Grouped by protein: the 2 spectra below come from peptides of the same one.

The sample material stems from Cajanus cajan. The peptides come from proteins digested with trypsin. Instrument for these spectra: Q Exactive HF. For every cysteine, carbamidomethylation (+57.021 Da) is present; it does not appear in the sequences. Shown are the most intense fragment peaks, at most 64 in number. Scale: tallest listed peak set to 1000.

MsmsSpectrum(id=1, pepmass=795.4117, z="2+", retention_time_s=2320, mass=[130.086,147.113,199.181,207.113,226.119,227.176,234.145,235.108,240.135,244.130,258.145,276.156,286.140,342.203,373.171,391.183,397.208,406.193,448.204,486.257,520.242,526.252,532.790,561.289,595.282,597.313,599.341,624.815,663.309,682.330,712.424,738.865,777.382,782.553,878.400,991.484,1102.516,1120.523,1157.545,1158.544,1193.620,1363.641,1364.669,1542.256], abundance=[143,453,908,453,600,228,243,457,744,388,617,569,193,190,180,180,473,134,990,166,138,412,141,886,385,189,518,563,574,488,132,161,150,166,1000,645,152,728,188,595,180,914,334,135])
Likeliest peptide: LLDKEISQHEYSK, secure
Annotation:
147.113,y1
234.145,y2
397.208,y3
526.252,y4
663.309,y5
878.400,y7
991.484,y8
1120.523,y9
624.815,y10^2+
1363.641,y11
682.330,y11^2+
738.865,y12^2+
227.176,b2
342.203,b3
599.341,b5
712.424,b6
532.790,b9^2+
1193.620,b10
597.313,b10^2+
130.086,y1-NH3
1102.516,y9-H2O
199.181,a2
240.135,internal KE-H2O
244.130,internal DK
258.145,internal KE
373.171,internal DKE
486.257,internal LDKE

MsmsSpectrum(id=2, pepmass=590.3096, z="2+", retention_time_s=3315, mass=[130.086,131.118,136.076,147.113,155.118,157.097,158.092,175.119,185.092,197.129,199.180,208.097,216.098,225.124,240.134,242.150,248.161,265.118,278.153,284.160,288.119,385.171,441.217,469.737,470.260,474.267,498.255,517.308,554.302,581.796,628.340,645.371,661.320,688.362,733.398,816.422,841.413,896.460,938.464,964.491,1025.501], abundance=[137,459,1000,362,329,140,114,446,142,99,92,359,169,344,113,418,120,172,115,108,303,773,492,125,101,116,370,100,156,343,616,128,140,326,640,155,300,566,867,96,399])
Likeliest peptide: LQPSEAIYMK, secure
Annotation:
147.113,y1
278.153,y2
441.217,y3
554.302,y4
841.413,y7
938.464,y8
469.737,y8^2+
242.150,b2
130.086,y1-NH3
225.124,b2-NH3
581.796,prec-NH3^2+
288.119,internal SEA
385.171,internal PSEA
498.255,internal PSEAI
661.320,internal PSEAIY
136.076,Imm-Y

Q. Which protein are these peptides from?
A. Glucose-6-phosphate 1-dehydrogenase (KK1_040205, A0A151R7L1).

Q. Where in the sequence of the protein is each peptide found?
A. LLDKEISQHEYSK (126-138), LQPSEAIYMK (398-407).

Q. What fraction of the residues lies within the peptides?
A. 4%, that is 23 of 518 residues.